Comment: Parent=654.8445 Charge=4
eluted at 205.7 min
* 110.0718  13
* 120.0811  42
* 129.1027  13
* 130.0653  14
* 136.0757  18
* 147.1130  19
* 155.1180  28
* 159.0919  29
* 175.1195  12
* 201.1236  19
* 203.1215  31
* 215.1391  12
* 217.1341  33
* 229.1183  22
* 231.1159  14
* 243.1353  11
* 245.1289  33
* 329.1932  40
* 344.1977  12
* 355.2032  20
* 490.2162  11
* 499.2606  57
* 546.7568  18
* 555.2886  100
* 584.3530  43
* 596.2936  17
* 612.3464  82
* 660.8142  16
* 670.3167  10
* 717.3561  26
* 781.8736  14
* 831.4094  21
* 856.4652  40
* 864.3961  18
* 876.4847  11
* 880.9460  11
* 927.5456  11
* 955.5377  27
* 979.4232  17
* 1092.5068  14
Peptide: RDVQIPFVVELEVLDGHDPEPGR
Match confidence: 0.99
Runners-up: none close
Formula: C116H182N32O37
Precursor mass error: +5.5 ppm
Cleavages seen: 16 of 22
Protein match: Peroxisomal succinyl-coenzyme A thioesterase (ACOT4, Q8N9L9)
Residues: 96-118
Order not shown by the fragments: R1-Q4, G16-H17, P19-E20, P21-G22
Fragment matches:
* 110.0718  13 (immonium H)
* 120.0811  42 (immonium F)
* 129.1027  13 (unassigned)
* 130.0653  14 (unassigned)
* 136.0757  18 (unassigned)
* 147.1130  19 (unassigned)
* 155.1180  28 (unassigned)
* 159.0919  29 (unassigned)
* 175.1195  12 (y1)
* 201.1236  19 (int VE-CO)
* 203.1215  31 (unassigned)
* 215.1391  12 (int EL-CO)
* 217.1341  33 (int PF-CO)
* 229.1183  22 (int VE)
* 231.1159  14 (unassigned)
* 243.1353  11 (int EL)
* 245.1289  33 (int PF)
* 329.1932  40 (y3)
* 344.1977  12 (int PFV)
* 355.2032  20 (b6^2+)
* 490.2162  11 (y9^2+)
* 499.2606  57 (b4)
* 546.7568  18 (y10^2+)
* 555.2886  100 (y5)
* 584.3530  43 (a5)
* 596.2936  17 (y11^2+)
* 612.3464  82 (b5)
* 660.8142  16 (y12^2+)
* 670.3167  10 (y6)
* 717.3561  26 (y13^2+)
* 781.8736  14 (y14^2+)
* 831.4094  21 (y15^2+)
* 856.4652  40 (b7)
* 864.3961  18 (y8)
* 876.4847  11 (unassigned)
* 880.9460  11 (y16^2+)
* 927.5456  11 (a8)
* 955.5377  27 (b8)
* 979.4232  17 (y9)
* 1092.5068  14 (y10)

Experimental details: Taxon: Homo sapiens. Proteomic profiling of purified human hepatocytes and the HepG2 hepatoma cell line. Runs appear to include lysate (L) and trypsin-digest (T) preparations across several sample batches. Experimental condition: method: Q Exactive, LC-MS/MS. Proteolysis: trypsin. Precursor fragmentation: HCD.